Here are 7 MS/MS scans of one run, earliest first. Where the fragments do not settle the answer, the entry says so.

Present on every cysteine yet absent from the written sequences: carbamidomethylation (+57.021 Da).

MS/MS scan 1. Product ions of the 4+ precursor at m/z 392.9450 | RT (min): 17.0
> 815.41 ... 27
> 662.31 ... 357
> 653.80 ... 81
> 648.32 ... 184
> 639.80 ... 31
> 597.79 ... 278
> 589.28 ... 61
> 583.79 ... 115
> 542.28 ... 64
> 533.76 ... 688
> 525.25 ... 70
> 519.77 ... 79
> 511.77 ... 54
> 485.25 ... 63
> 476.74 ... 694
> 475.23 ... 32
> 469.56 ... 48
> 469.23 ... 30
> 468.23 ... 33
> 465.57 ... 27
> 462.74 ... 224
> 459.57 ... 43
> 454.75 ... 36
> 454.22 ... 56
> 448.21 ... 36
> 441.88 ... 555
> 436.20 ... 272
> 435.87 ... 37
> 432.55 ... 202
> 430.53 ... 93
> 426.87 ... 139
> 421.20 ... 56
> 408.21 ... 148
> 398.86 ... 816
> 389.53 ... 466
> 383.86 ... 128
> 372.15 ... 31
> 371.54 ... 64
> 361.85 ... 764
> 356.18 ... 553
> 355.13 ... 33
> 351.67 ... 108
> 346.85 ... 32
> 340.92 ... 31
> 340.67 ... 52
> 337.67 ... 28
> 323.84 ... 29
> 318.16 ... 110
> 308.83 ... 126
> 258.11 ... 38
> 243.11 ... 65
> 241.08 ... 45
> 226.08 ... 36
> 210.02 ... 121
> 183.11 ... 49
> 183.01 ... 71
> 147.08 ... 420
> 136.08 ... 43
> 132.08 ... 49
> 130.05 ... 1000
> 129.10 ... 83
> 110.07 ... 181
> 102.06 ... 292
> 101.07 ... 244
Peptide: RRMEELHNQEVQ
Confidence: 90%
Measured neutral mass: 1567.751 Da
Peak labels:
> 815.41 ... 27 (b6)
> 662.31 ... 357 (b10 2+)
> 653.80 ... 81 (b10-NH3 2+)
> 648.32 ... 184 (n/a)
> 639.80 ... 31 (n/a)
> 597.79 ... 278 (b9 2+)
> 589.28 ... 61 (b9-NH3 2+)
> 583.79 ... 115 (n/a)
> 542.28 ... 64 (n/a)
> 533.76 ... 688 (b8 2+)
> 525.25 ... 70 (b8-NH3 2+)
> 519.77 ... 79 (n/a)
> 511.77 ... 54 (n/a)
> 485.25 ... 63 (n/a)
> 476.74 ... 694 (b7 2+)
> 475.23 ... 32 (n/a)
> 469.56 ... 48 (n/a)
> 469.23 ... 30 (n/a)
> 468.23 ... 33 (b7-NH3 2+)
> 465.57 ... 27 (n/a)
> 462.74 ... 224 (n/a)
> 459.57 ... 43 (n/a)
> 454.75 ... 36 (n/a)
> 454.22 ... 56 (n/a)
> 448.21 ... 36 (n/a)
> 441.88 ... 555 (b10 3+)
> 436.20 ... 272 (n/a)
> 435.87 ... 37 (n/a)
> 432.55 ... 202 (n/a)
> 430.53 ... 93 (n/a)
> 426.87 ... 139 (n/a)
> 421.20 ... 56 (n/a)
> 408.21 ... 148 (b6 2+)
> 398.86 ... 816 (b9 3+)
> 389.53 ... 466 (n/a)
> 383.86 ... 128 (n/a)
> 372.15 ... 31 (internal-NQE)
> 371.54 ... 64 (n/a)
> 361.85 ... 764 (n/a)
> 356.18 ... 553 (b8 3+)
> 355.13 ... 33 (n/a)
> 351.67 ... 108 (b5 2+)
> 346.85 ... 32 (n/a)
> 340.92 ... 31 (n/a)
> 340.67 ... 52 (n/a)
> 337.67 ... 28 (n/a)
> 323.84 ... 29 (n/a)
> 318.16 ... 110 (b7 3+)
> 308.83 ... 126 (n/a)
> 258.11 ... 38 (internal-QE)
> 243.11 ... 65 (internal-NQ)
> 241.08 ... 45 (n/a)
> 226.08 ... 36 (n/a)
> 210.02 ... 121 (n/a)
> 183.11 ... 49 (n/a)
> 183.01 ... 71 (n/a)
> 147.08 ... 420 (y1)
> 136.08 ... 43 (n/a)
> 132.08 ... 49 (n/a)
> 130.05 ... 1000 (y1-NH3)
> 129.10 ... 83 (n/a)
> 110.07 ... 181 (H immonium)
> 102.06 ... 292 (E immonium)
> 101.07 ... 244 (Q immonium)

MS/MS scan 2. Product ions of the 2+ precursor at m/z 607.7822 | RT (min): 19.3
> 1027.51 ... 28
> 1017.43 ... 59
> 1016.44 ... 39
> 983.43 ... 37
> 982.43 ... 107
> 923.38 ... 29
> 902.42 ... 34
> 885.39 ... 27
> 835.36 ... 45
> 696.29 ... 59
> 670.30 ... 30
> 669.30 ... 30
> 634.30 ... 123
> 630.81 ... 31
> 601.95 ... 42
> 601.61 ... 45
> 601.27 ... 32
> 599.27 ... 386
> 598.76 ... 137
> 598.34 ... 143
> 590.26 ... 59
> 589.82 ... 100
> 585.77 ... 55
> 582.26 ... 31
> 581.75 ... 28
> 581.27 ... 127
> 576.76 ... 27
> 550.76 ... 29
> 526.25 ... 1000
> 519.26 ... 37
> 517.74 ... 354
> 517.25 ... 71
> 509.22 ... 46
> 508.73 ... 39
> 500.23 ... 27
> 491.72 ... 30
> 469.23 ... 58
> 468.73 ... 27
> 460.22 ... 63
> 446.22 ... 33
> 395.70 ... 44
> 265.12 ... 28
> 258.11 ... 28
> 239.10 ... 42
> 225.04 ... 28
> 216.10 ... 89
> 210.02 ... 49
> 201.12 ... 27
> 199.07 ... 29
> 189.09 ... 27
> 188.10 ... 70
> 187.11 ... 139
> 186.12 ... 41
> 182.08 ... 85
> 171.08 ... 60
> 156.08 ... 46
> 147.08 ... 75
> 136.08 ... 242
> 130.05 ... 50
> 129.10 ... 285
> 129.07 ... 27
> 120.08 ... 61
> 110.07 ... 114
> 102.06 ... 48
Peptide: NTFRDRENY
Confidence: 98%
Measured neutral mass: 1213.550 Da
Peak labels:
> 1027.51 ... 28 (n/a)
> 1017.43 ... 59 (n/a)
> 1016.44 ... 39 (b8-NH3)
> 983.43 ... 37 (n/a)
> 982.43 ... 107 (y7-NH3)
> 923.38 ... 29 (n/a)
> 902.42 ... 34 (b7-NH3)
> 885.39 ... 27 (n/a)
> 835.36 ... 45 (y6-NH3)
> 696.29 ... 59 (y5)
> 670.30 ... 30 (n/a)
> 669.30 ... 30 (n/a)
> 634.30 ... 123 (b5)
> 630.81 ... 31 (n/a)
> 601.95 ... 42 (n/a)
> 601.61 ... 45 (n/a)
> 601.27 ... 32 (n/a)
> 599.27 ... 386 (precursor-NH3 2+)
> 598.76 ... 137 (n/a)
> 598.34 ... 143 (n/a)
> 590.26 ... 59 (n/a)
> 589.82 ... 100 (n/a)
> 585.77 ... 55 (n/a)
> 582.26 ... 31 (n/a)
> 581.75 ... 28 (n/a)
> 581.27 ... 127 (y4)
> 576.76 ... 27 (n/a)
> 550.76 ... 29 (y8 2+)
> 526.25 ... 1000 (n/a)
> 519.26 ... 37 (b4)
> 517.74 ... 354 (n/a)
> 517.25 ... 71 (b8 2+)
> 509.22 ... 46 (n/a)
> 508.73 ... 39 (b8-NH3 2+)
> 500.23 ... 27 (y7 2+)
> 491.72 ... 30 (y7-NH3 2+)
> 469.23 ... 58 (n/a)
> 468.73 ... 27 (n/a)
> 460.22 ... 63 (b7 2+)
> 446.22 ... 33 (n/a)
> 395.70 ... 44 (b6 2+)
> 265.12 ... 28 (n/a)
> 258.11 ... 28 (n/a)
> 239.10 ... 42 (n/a)
> 225.04 ... 28 (n/a)
> 216.10 ... 89 (b2)
> 210.02 ... 49 (n/a)
> 201.12 ... 27 (n/a)
> 199.07 ... 29 (b2-NH3)
> 189.09 ... 27 (n/a)
> 188.10 ... 70 (a2)
> 187.11 ... 139 (n/a)
> 186.12 ... 41 (n/a)
> 182.08 ... 85 (y1)
> 171.08 ... 60 (n/a)
> 156.08 ... 46 (n/a)
> 147.08 ... 75 (n/a)
> 136.08 ... 242 (Y immonium)
> 130.05 ... 50 (n/a)
> 129.10 ... 285 (n/a)
> 129.07 ... 27 (n/a)
> 120.08 ... 61 (F immonium)
> 110.07 ... 114 (n/a)
> 102.06 ... 48 (E immonium)

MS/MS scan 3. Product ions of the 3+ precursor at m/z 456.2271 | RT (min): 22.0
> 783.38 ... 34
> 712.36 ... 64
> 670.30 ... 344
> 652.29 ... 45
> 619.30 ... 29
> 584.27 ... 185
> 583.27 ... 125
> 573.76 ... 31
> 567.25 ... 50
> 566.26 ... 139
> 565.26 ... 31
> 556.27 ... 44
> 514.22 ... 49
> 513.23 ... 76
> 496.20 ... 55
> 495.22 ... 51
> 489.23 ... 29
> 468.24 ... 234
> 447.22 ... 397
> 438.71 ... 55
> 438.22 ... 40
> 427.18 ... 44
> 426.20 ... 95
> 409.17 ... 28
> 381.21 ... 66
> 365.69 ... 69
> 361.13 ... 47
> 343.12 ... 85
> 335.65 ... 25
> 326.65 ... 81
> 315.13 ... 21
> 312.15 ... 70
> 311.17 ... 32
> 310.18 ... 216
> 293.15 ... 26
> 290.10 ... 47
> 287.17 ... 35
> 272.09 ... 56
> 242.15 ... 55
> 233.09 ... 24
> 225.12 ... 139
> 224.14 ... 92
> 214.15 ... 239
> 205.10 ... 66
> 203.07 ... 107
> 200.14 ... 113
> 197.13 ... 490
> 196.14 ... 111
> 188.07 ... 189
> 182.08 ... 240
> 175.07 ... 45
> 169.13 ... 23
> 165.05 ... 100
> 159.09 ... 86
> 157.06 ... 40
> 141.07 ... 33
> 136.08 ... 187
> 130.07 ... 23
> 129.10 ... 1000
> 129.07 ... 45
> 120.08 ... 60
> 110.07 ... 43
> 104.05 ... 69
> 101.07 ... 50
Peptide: unidentified
Measured neutral mass: 1365.659 Da

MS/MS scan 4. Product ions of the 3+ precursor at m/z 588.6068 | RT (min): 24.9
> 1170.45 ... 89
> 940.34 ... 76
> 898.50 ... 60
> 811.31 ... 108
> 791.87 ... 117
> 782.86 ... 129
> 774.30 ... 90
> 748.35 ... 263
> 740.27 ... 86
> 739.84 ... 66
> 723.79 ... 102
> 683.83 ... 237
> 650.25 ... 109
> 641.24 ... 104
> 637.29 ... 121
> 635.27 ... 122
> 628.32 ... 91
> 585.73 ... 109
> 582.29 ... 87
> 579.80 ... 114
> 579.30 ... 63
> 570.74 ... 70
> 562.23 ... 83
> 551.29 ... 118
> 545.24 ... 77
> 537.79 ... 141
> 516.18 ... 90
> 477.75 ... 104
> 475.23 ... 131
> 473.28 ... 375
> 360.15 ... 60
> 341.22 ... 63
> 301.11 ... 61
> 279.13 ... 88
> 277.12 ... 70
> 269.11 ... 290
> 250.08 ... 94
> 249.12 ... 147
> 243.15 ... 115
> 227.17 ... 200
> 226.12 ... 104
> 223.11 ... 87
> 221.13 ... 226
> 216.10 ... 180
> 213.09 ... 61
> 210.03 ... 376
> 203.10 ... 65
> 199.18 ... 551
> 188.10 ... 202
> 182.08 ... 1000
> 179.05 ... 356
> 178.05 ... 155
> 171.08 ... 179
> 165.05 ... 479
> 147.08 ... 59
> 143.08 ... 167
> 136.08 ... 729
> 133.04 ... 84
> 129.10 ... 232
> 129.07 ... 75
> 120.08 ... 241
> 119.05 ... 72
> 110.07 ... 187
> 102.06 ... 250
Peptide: LINKDETEHTGQESY
Confidence: 90%
Measured neutral mass: 1762.799 Da
Peak labels:
> 1170.45 ... 89 (n/a)
> 940.34 ... 76 (n/a)
> 898.50 ... 60 (n/a)
> 811.31 ... 108 (n/a)
> 791.87 ... 117 (b14 2+)
> 782.86 ... 129 (b14-H2O 2+)
> 774.30 ... 90 (n/a)
> 748.35 ... 263 (b13 2+)
> 740.27 ... 86 (n/a)
> 739.84 ... 66 (b13-NH3 2+)
> 723.79 ... 102 (n/a)
> 683.83 ... 237 (b12 2+)
> 650.25 ... 109 (n/a)
> 641.24 ... 104 (n/a)
> 637.29 ... 121 (n/a)
> 635.27 ... 122 (n/a)
> 628.32 ... 91 (n/a)
> 585.73 ... 109 (n/a)
> 582.29 ... 87 (n/a)
> 579.80 ... 114 (n/a)
> 579.30 ... 63 (n/a)
> 570.74 ... 70 (n/a)
> 562.23 ... 83 (n/a)
> 551.29 ... 118 (n/a)
> 545.24 ... 77 (n/a)
> 537.79 ... 141 (n/a)
> 516.18 ... 90 (n/a)
> 477.75 ... 104 (n/a)
> 475.23 ... 131 (n/a)
> 473.28 ... 375 (n/a)
> 360.15 ... 60 (n/a)
> 341.22 ... 63 (b3)
> 301.11 ... 61 (n/a)
> 279.13 ... 88 (n/a)
> 277.12 ... 70 (n/a)
> 269.11 ... 290 (y2)
> 250.08 ... 94 (n/a)
> 249.12 ... 147 (n/a)
> 243.15 ... 115 (n/a)
> 227.17 ... 200 (b2)
> 226.12 ... 104 (n/a)
> 223.11 ... 87 (n/a)
> 221.13 ... 226 (n/a)
> 216.10 ... 180 (n/a)
> 213.09 ... 61 (n/a)
> 210.03 ... 376 (n/a)
> 203.10 ... 65 (n/a)
> 199.18 ... 551 (a2)
> 188.10 ... 202 (n/a)
> 182.08 ... 1000 (y1)
> 179.05 ... 356 (n/a)
> 178.05 ... 155 (n/a)
> 171.08 ... 179 (n/a)
> 165.05 ... 479 (n/a)
> 147.08 ... 59 (n/a)
> 143.08 ... 167 (n/a)
> 136.08 ... 729 (Y immonium)
> 133.04 ... 84 (n/a)
> 129.10 ... 232 (n/a)
> 129.07 ... 75 (n/a)
> 120.08 ... 241 (n/a)
> 119.05 ... 72 (n/a)
> 110.07 ... 187 (H immonium)
> 102.06 ... 250 (E immonium)

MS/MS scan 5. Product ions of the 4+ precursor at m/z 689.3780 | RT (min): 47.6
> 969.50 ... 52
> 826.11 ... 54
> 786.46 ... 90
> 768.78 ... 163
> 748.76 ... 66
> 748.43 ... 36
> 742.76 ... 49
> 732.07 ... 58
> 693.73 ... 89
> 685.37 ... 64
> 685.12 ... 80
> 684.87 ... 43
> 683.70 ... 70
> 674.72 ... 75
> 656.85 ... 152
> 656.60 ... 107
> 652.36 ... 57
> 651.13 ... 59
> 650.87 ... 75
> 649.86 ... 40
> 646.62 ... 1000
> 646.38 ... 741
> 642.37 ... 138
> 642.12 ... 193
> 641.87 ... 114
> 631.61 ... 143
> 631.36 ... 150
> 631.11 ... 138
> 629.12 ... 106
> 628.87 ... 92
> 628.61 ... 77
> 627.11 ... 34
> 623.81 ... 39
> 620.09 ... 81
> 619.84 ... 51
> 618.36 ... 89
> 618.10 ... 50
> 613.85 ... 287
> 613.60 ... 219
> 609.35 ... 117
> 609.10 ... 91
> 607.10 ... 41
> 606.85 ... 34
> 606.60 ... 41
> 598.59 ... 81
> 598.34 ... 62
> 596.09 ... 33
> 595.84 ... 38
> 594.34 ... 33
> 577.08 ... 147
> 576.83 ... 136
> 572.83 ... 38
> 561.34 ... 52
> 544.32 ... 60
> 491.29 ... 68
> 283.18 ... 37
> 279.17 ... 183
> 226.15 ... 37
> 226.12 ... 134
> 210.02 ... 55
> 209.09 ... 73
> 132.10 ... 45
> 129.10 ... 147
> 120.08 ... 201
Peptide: none found
Measured neutral mass: 2753.483 Da

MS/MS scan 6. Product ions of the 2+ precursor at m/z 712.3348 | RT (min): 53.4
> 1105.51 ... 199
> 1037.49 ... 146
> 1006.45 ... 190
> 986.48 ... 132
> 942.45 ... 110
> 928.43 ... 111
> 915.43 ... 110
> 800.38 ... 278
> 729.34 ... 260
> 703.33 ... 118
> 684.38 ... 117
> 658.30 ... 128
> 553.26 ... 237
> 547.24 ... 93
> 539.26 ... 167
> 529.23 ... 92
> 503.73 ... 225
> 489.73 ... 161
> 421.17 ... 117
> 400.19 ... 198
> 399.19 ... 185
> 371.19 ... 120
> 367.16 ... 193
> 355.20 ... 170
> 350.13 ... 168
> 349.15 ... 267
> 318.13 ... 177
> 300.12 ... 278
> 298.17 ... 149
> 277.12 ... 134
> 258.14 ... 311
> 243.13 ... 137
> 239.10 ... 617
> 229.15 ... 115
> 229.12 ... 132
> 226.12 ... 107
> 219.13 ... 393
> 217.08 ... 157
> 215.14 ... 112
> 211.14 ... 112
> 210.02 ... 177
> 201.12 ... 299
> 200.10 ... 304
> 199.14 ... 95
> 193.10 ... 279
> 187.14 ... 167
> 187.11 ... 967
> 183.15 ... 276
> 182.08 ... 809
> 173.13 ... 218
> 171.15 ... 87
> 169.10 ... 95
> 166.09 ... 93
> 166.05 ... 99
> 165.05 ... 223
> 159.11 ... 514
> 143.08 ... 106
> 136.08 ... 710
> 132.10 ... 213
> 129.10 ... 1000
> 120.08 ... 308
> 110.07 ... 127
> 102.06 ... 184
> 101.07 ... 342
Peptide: SVAPISSGSEAAQGY
Confidence: 99%
Measured neutral mass: 1422.655 Da
Peak labels:
> 1105.51 ... 199 (n/a)
> 1037.49 ... 146 (n/a)
> 1006.45 ... 190 (n/a)
> 986.48 ... 132 (b11)
> 942.45 ... 110 (n/a)
> 928.43 ... 111 (n/a)
> 915.43 ... 110 (b10)
> 800.38 ... 278 (n/a)
> 729.34 ... 260 (n/a)
> 703.33 ... 118 (precursor-H2O 2+)
> 684.38 ... 117 (n/a)
> 658.30 ... 128 (n/a)
> 553.26 ... 237 (n/a)
> 547.24 ... 93 (n/a)
> 539.26 ... 167 (n/a)
> 529.23 ... 92 (n/a)
> 503.73 ... 225 (n/a)
> 489.73 ... 161 (n/a)
> 421.17 ... 117 (y4-NH3)
> 400.19 ... 198 (n/a)
> 399.19 ... 185 (n/a)
> 371.19 ... 120 (n/a)
> 367.16 ... 193 (y3)
> 355.20 ... 170 (b4)
> 350.13 ... 168 (y3-NH3)
> 349.15 ... 267 (y3-H2O)
> 318.13 ... 177 (n/a)
> 300.12 ... 278 (n/a)
> 298.17 ... 149 (internal-PIS)
> 277.12 ... 134 (n/a)
> 258.14 ... 311 (b3)
> 243.13 ... 137 (n/a)
> 239.10 ... 617 (y2)
> 229.15 ... 115 (n/a)
> 229.12 ... 132 (n/a)
> 226.12 ... 107 (n/a)
> 219.13 ... 393 (n/a)
> 217.08 ... 157 (n/a)
> 215.14 ... 112 (n/a)
> 211.14 ... 112 (n/a)
> 210.02 ... 177 (n/a)
> 201.12 ... 299 (n/a)
> 200.10 ... 304 (n/a)
> 199.14 ... 95 (n/a)
> 193.10 ... 279 (n/a)
> 187.14 ... 167 (n/a)
> 187.11 ... 967 (b2)
> 183.15 ... 276 (n/a)
> 182.08 ... 809 (y1)
> 173.13 ... 218 (n/a)
> 171.15 ... 87 (n/a)
> 169.10 ... 95 (b2-H2O)
> 166.09 ... 93 (n/a)
> 166.05 ... 99 (n/a)
> 165.05 ... 223 (n/a)
> 159.11 ... 514 (a2)
> 143.08 ... 106 (n/a)
> 136.08 ... 710 (Y immonium)
> 132.10 ... 213 (n/a)
> 129.10 ... 1000 (n/a)
> 120.08 ... 308 (n/a)
> 110.07 ... 127 (n/a)
> 102.06 ... 184 (E immonium)
> 101.07 ... 342 (Q immonium)

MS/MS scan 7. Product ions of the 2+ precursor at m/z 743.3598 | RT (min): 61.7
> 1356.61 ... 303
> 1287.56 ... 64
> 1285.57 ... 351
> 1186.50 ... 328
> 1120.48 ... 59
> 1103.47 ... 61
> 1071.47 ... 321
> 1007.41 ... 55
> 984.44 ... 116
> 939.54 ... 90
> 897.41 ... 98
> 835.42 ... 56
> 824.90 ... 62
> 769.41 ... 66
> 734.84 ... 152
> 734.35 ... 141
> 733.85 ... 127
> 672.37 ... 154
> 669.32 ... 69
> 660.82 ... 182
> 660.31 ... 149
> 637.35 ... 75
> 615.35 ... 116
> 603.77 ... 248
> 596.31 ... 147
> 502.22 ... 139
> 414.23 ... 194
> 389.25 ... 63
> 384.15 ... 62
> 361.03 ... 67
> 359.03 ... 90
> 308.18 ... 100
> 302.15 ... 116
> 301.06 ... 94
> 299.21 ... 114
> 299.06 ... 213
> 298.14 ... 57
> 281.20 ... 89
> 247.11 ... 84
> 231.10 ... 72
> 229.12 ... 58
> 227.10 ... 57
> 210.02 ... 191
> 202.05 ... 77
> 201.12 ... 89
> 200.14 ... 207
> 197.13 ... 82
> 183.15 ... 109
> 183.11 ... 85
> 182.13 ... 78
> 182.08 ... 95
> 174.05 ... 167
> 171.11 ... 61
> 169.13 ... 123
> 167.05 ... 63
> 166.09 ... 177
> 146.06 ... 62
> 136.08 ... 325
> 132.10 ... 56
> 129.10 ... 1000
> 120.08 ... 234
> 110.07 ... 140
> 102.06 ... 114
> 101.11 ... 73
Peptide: unassigned
Measured neutral mass: 1484.705 Da

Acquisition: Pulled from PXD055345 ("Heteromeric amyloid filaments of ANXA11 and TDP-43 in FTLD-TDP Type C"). Sample from Homo sapiens. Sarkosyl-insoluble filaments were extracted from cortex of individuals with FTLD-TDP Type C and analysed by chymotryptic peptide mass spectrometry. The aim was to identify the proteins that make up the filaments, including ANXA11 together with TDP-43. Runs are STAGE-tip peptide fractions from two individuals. The sample: material: prefrontal cortex, sarkosyl-insoluble filament extract; clinical group: FTLD-TDP type C; extract: sarkosyl-insoluble, chymotrypsin digest; fraction: 1. Proteolysis was carried out with chymotrypsin. Which instrument and fragmentation? Q Exactive Plus and HCD.